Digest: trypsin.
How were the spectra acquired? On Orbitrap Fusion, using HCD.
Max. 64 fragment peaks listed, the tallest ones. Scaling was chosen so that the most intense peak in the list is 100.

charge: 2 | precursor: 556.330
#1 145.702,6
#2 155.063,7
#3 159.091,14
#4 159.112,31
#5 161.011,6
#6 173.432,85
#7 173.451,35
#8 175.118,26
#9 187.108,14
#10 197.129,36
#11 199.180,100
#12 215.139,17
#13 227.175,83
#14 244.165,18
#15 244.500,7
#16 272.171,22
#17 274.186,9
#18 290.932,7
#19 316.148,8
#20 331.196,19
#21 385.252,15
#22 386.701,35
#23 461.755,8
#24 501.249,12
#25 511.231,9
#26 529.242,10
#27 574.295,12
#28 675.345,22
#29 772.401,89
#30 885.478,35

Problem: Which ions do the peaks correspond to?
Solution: 244.165 [y2 +PK] | 331.196 [y3 +S] | 574.295 [y5 +GW] | 675.345 [y6 +T] | 772.401 [y7 +P] | 386.701 [y7(2+)] | 885.478 [y8 +I] | 227.175 [b2 +II] | 199.180 [a2] | 529.242 [int(PTGWS)] | 159.091 [immonium W]

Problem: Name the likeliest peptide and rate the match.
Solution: IIIPTGWSPK 99%

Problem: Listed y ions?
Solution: y2, y3, y5, y6, y7 and y8.

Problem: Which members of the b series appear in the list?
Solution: b2.